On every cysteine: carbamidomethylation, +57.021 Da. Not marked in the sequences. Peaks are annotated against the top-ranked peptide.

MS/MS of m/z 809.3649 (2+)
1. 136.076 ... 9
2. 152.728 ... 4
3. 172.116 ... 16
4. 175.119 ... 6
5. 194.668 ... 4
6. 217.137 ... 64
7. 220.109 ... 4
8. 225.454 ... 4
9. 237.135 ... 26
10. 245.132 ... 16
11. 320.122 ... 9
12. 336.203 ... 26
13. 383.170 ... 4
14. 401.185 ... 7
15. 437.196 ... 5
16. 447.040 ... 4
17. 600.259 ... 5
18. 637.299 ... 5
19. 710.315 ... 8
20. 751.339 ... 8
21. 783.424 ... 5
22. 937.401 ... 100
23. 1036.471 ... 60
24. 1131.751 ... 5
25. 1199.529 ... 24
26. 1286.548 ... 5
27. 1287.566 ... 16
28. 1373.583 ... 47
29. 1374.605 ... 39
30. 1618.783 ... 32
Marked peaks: 175.12 is y1+, 637.30 is y5+, 751.34 is y6+, 937.40 is y8+, 1036.47 is y9+, 1199.53 is y10+, 1286.55 is y11+, 1373.58 is y12+, 245.13 is b2+, 401.19 is b4-H2O+, 217.14 is a2+, 136.08 is imm. Y
Top candidate: MISSYVGENGEFER (firm, 99%)
PTMs: none
Elemental formula: C69H104N18O25S
Calculated mass: 1616.7141 Da
Matched intensity: 62%
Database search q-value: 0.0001
Protein match: Succinyl-CoA:3-ketoacid-coenzyme A transferase (LOC113502260, A0A7E5WHC6)
Measured neutral mass: 1616.715 Da
Order not fixed by the main ion series: M1-I2, G7-E8, G10-E13

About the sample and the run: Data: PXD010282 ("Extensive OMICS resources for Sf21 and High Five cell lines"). Species listed for the study: Spodoptera frugiperda and Trichoplusia ni. Experimental condition: strain: High Five; material: cells; extract: tryptic peptides, high pH reversed-phase prefractionated; method: MaxQuant Andromeda peak list, HCD FTMS. Protease: trypsin. Multiply charged fragments may be listed at their singly charged m/z, since the data were charge-deconvoluted.